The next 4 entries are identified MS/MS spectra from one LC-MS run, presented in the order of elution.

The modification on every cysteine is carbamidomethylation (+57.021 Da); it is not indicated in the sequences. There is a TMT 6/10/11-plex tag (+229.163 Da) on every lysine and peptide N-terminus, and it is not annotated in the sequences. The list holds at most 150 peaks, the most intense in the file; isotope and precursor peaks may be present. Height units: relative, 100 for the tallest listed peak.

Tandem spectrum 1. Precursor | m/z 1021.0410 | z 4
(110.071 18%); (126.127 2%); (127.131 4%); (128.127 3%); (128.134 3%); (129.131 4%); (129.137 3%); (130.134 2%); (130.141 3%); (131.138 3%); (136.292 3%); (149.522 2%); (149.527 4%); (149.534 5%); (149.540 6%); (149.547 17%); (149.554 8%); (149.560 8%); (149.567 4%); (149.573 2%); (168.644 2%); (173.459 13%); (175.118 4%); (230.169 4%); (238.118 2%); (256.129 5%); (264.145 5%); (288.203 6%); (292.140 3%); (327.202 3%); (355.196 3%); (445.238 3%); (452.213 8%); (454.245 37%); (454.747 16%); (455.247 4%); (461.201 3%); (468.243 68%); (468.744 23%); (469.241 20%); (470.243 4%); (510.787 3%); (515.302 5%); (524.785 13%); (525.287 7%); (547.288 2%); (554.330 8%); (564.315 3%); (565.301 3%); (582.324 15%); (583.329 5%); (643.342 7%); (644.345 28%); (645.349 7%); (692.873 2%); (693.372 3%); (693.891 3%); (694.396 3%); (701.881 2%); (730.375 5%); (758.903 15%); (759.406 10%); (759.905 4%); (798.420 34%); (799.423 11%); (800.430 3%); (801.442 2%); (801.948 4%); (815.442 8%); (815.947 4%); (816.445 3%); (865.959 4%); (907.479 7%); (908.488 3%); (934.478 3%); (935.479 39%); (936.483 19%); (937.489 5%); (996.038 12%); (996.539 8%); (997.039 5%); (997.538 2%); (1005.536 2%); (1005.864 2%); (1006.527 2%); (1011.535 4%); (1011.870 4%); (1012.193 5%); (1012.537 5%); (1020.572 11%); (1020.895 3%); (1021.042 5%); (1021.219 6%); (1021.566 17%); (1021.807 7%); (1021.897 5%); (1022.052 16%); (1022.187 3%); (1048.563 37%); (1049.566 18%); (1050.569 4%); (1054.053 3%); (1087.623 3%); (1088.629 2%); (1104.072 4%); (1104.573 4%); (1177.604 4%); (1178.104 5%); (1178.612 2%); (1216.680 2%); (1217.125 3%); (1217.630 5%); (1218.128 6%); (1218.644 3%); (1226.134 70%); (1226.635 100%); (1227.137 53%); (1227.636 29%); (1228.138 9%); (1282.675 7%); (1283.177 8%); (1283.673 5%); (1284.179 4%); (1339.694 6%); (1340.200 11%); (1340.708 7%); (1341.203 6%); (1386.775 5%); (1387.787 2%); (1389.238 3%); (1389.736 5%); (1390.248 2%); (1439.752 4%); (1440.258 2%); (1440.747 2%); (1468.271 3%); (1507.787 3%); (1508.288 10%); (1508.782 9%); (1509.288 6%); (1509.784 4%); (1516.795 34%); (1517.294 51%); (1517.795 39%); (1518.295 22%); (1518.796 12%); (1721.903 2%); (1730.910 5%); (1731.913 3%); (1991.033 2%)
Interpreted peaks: 175.12 y1, 288.20 y2, 643.34 y5, 730.38 y6, 1087.62 y7, 1216.68 y8, 1386.78 y10, 693.89 y10++, 1730.91 y13, 865.96 y13++, 996.04 y15++, 1104.07 y17++, 1177.60 y18++, 1226.13 y19++, 1282.68 y20++, 1339.69 y21++, 1389.24 y22++, 1439.75 y23++, 1468.27 y24++, 1011.54 y25+++, 515.30 b3, 644.35 b4, 798.42 b6, 935.48 b7, 468.24 b7++, 1048.56 b8, 524.79 b8++, 701.88 b12++, 1516.80 b13, 758.90 b13++, 815.44 b14++, 1217.13 y19-H2O++, 1217.63 y19-NH3++, 1507.79 y25-H2O++, 1508.29 y25-NH3++, 692.87 b12-H2O++, 907.48 a7, 1020.57 a8, 238.12 int PGT-H2O, 256.13 int PGT, 292.14 int PGH, 327.20 int VNI, 355.20 int PGTV, 461.20 int PFTD, 469.24 int PGTVN, 582.32 int PGTVNI, 110.07 immonium H, 230.17 whole tag, 126.13 tag reporter, 127.13 tag reporter, 128.13 tag reporter, 128.13 tag reporter, 129.13 tag reporter, 129.14 tag reporter, 130.13 tag reporter, 130.14 tag reporter, 131.14 tag reporter, 468.74 b7++ isotope, 470.24 int PGTVN isotope, 525.29 b8++ isotope, 583.33 int PGTVNI isotope, 645.35 b4 isotope, 693.37 b12-H2O++ isotope, 694.40 y10++ isotope, 759.41 b13++ isotope, 759.91 b13++ 2nd isotope, 799.42 b6 isotope, 800.43 b6 2nd isotope, 815.95 b14++ isotope, 816.45 b14++ 2nd isotope, 908.49 a7 isotope, 936.48 b7 isotope, 937.49 b7 2nd isotope, 996.54 y15++ isotope, 997.04 y15++ 2nd isotope, 997.54 y15++ 3rd isotope, 1011.87 y25+++ isotope, 1049.57 b8 isotope, 1050.57 b8 2nd isotope, 1088.63 y7 isotope, 1104.57 y17++ isotope, 1178.10 y18++ isotope, 1178.61 y18++ 2nd isotope, 1218.13 y19-NH3++ isotope, 1226.64 y19++ isotope, 1227.14 y19++ 2nd isotope, 1227.64 y19++ 3rd isotope, 1283.18 y20++ isotope, 1283.67 y20++ 2nd isotope, 1284.18 y20++ 3rd isotope, 1340.20 y21++ isotope, 1340.71 y21++ 2nd isotope, 1341.20 y21++ 3rd isotope, 1387.79 y10 isotope, 1389.74 y22++ isotope, 1390.25 y22++ 2nd isotope, 1440.26 y23++ isotope, 1440.75 y23++ 2nd isotope, 1508.78 y25-NH3++ isotope, 1509.29 y25-NH3++ 2nd isotope, 1509.78 y25-NH3++ 3rd isotope, 1517.80 b13 isotope, 1518.80 b13 2nd isotope, 1731.91 y13 isotope
Putative peptide: DGIEPGHIPGTVNIPFTDFLSQEGLEKSPEEIR isolated at M+1 (99%)
Matched intensity: 76%

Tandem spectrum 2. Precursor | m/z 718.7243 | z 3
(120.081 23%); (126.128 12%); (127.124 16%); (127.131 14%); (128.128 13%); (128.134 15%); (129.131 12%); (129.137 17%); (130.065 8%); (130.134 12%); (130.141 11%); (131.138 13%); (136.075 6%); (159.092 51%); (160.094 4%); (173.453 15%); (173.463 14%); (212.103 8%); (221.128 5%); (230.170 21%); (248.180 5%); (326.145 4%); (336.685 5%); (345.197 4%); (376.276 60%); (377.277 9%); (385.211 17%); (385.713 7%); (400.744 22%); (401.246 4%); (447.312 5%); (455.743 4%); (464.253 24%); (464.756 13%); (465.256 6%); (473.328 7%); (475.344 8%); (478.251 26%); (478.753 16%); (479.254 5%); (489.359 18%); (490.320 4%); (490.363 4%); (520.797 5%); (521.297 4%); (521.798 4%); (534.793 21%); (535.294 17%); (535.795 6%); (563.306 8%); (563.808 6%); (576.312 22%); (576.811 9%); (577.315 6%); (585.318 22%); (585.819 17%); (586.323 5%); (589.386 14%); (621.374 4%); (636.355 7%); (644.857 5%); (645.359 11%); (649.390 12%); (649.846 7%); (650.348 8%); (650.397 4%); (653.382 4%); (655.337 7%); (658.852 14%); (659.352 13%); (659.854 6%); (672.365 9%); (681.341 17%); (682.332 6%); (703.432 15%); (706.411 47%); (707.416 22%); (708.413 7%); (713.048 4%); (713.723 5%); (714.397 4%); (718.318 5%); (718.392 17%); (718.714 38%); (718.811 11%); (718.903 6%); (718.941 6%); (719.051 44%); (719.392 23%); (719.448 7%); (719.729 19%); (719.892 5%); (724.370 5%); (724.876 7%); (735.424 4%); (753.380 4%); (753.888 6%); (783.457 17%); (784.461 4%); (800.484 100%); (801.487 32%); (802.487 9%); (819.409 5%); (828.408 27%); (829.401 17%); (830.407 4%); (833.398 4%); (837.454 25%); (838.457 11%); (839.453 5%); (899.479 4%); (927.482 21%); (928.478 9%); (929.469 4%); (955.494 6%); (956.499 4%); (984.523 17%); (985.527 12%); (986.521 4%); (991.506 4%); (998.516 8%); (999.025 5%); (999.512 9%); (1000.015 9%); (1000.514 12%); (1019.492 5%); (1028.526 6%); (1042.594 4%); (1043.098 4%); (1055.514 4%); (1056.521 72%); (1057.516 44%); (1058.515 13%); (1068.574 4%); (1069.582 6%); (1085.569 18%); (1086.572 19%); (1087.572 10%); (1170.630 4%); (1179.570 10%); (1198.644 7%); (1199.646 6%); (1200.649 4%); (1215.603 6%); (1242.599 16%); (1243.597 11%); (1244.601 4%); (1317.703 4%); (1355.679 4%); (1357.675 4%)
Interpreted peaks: 376.28 y1, 489.36 y2, 649.39 y3, 706.41 y4, 837.45 y5, 984.52 y6, 1085.57 y7, 1198.64 y8, 672.37 b4, 336.69 b4++, 385.21 b5++, 955.49 b6, 478.25 b6++, 1068.57 b7, 534.79 b7++, 585.32 b8++, 658.85 b9++, 724.37 b10++, 345.20 y4-NH3++, 655.34 b4-NH3, 576.31 b8-H2O++, 649.85 b9-H2O++, 120.08 immonium F, 159.09 immonium W, 230.17 whole tag, 126.13 tag reporter, 127.12 tag reporter, 127.13 tag reporter, 128.13 tag reporter, 128.13 tag reporter, 129.13 tag reporter, 129.14 tag reporter, 130.13 tag reporter, 130.14 tag reporter, 131.14 tag reporter, 160.09 immonium W isotope, 377.28 y1 isotope, 385.71 b5++ isotope, 478.75 b6++ isotope, 479.25 b6++ 2nd isotope, 490.36 y2 isotope, 535.29 b7++ isotope, 535.80 b7++ 2nd isotope, 576.81 b8-H2O++ isotope, 577.32 b8-H2O++ 2nd isotope, 585.82 b8++ isotope, 586.32 b8++ 2nd isotope, 650.35 b9-H2O++ isotope, 650.40 y3 isotope, 659.35 b9++ isotope, 659.85 b9++ 2nd isotope, 707.42 y4 isotope, 708.41 y4 2nd isotope, 724.88 b10++ isotope, 838.46 y5 isotope, 839.45 y5 2nd isotope, 956.50 b6 isotope, 985.53 y6 isotope, 1069.58 b7 isotope, 1086.57 y7 isotope, 1087.57 y7 2nd isotope, 1199.65 y8 isotope, 1200.65 y8 2nd isotope
Putative peptide: RDGNPWLTFMGCLK isolated at M+1 (90%)
Matched intensity: 46%

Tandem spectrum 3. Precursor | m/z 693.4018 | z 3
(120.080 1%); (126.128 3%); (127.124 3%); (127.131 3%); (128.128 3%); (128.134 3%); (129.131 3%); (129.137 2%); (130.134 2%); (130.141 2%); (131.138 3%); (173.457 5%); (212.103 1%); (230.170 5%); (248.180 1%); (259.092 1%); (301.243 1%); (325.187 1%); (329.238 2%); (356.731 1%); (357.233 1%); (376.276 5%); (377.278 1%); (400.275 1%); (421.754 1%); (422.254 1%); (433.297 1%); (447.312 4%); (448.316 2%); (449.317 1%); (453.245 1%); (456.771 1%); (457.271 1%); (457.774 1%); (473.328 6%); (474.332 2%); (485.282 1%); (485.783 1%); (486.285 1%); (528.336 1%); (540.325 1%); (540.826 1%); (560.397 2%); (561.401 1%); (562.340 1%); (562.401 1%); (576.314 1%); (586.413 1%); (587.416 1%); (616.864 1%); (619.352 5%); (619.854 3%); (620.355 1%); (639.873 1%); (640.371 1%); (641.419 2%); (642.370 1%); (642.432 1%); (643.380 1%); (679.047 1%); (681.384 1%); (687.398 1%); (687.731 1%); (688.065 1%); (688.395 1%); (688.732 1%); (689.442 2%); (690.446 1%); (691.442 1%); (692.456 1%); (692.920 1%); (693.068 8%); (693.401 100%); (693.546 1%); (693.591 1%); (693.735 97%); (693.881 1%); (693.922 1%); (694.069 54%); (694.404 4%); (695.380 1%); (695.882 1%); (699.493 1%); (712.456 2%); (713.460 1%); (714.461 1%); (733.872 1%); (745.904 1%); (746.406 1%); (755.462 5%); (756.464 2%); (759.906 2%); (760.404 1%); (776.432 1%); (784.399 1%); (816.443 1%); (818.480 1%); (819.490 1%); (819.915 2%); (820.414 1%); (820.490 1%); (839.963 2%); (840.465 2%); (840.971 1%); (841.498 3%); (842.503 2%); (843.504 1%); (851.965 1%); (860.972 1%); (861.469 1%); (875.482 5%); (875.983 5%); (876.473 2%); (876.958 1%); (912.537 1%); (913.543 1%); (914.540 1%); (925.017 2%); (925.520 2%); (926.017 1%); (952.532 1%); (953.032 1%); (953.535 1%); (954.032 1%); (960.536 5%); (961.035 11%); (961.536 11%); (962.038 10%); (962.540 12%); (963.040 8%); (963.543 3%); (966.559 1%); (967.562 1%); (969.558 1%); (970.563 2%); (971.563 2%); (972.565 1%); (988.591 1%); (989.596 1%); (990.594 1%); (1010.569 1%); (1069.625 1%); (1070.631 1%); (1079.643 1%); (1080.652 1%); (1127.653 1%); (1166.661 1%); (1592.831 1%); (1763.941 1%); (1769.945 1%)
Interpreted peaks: 376.28 y1, 447.31 y2, 560.40 y3, 689.44 y4, 1010.57 y7, 1166.66 y9, 619.35 y10++, 839.96 y15++, 875.48 y16++, 329.24 b1, 400.28 b2, 528.34 b4, 641.42 b5, 712.46 b6, 841.50 b7, 912.54 b8, 969.56 b9, 301.24 a1, 687.40 parent-H2O+++, 693.40 parent+++, 230.17 whole tag, 126.13 tag reporter, 127.12 tag reporter, 127.13 tag reporter, 128.13 tag reporter, 128.13 tag reporter, 129.13 tag reporter, 129.14 tag reporter, 130.13 tag reporter, 130.14 tag reporter, 131.14 tag reporter, 377.28 y1 isotope, 448.32 y2 isotope, 449.32 y2 2nd isotope, 561.40 y3 isotope, 562.40 y3 2nd isotope, 619.85 y10++ isotope, 620.36 y10++ 2nd isotope, 687.73 parent-H2O+++ isotope, 688.07 parent-H2O+++ 2nd isotope, 688.40 parent-H2O+++ 3rd isotope, 690.45 y4 isotope, 693.74 parent+++ isotope, 694.07 parent+++ 2nd isotope, 694.40 parent+++ 3rd isotope, 713.46 b6 isotope, 714.46 b6 2nd isotope, 840.47 y15++ isotope, 840.97 y15++ 2nd isotope, 842.50 b7 isotope, 843.50 b7 2nd isotope, 875.98 y16++ isotope, 970.56 b9 isotope, 971.56 b9 2nd isotope, 972.57 b9 3rd isotope
Putative peptide: VAGALAEAGVGLEEIAK with a sodium ion in place of a proton (+21.982 Da) (unlocalised) (90%)

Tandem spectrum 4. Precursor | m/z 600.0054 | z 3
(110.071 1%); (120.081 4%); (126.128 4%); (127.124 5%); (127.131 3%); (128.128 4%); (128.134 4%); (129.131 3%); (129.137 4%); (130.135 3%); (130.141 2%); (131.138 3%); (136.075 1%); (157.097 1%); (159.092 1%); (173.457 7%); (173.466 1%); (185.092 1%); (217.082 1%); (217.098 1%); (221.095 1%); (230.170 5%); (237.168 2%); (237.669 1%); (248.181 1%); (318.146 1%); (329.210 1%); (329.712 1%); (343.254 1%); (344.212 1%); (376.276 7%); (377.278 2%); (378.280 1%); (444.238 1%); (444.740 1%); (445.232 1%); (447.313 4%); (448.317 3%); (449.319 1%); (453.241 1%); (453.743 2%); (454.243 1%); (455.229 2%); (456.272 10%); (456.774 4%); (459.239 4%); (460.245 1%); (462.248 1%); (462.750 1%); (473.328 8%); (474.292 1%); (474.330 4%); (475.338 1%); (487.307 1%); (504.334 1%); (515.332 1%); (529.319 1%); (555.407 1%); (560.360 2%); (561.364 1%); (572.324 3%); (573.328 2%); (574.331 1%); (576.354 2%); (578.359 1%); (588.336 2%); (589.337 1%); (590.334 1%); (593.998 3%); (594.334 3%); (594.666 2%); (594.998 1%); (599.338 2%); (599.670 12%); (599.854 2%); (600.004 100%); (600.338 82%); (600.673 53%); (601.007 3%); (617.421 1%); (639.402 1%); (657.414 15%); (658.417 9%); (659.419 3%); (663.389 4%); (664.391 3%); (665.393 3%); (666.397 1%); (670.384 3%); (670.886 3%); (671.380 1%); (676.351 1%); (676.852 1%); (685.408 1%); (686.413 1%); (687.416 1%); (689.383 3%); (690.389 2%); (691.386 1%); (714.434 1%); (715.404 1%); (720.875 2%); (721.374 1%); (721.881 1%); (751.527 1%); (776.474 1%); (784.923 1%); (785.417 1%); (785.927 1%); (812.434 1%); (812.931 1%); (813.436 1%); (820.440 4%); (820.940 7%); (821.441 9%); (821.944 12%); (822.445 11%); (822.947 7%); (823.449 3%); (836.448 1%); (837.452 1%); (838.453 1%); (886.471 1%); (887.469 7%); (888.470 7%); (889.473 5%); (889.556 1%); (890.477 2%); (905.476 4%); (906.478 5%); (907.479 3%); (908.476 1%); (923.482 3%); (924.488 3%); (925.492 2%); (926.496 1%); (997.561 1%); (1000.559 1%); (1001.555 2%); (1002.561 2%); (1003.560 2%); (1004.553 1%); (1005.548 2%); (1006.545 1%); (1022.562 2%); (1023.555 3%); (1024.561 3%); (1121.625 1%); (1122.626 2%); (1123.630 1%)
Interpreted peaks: 376.28 y1, 447.31 y2, 576.35 y3, 663.39 y4, 776.47 y5, 889.56 y6, 670.38 y10++, 344.21 b1, 459.24 b2, 572.32 b3, 685.41 b4, 657.41 a4, 594.00 parent-H2O+++, 600.00 parent+++, 230.17 whole tag, 126.13 tag reporter, 127.12 tag reporter, 127.13 tag reporter, 128.13 tag reporter, 128.13 tag reporter, 129.13 tag reporter, 129.14 tag reporter, 130.14 tag reporter, 130.14 tag reporter, 131.14 tag reporter, 377.28 y1 isotope, 378.28 y1 2nd isotope, 460.25 b2 isotope, 594.33 parent-H2O+++ isotope, 594.67 parent-H2O+++ 2nd isotope, 595.00 parent-H2O+++ 3rd isotope, 600.34 parent+++ isotope, 600.67 parent+++ 2nd isotope, 601.01 parent+++ 3rd isotope, 658.42 a4 isotope, 659.42 a4 2nd isotope, 664.39 y4 isotope, 670.89 y10++ isotope, 686.41 b4 isotope, 687.42 b4 2nd isotope
Putative peptide: NDLISDLLSEAK, carrying a sodium ion in place of a proton (+21.982 Da) at an undetermined site (90%)

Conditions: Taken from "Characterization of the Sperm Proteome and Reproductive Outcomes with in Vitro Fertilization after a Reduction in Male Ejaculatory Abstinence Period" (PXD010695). Species: Homo sapiens. Experimental condition: material: sperm from semen; clinical group: normal. The protease here was trypsin. The measurements used Orbitrap Fusion as the mass spectrometer and HCD for fragmentation.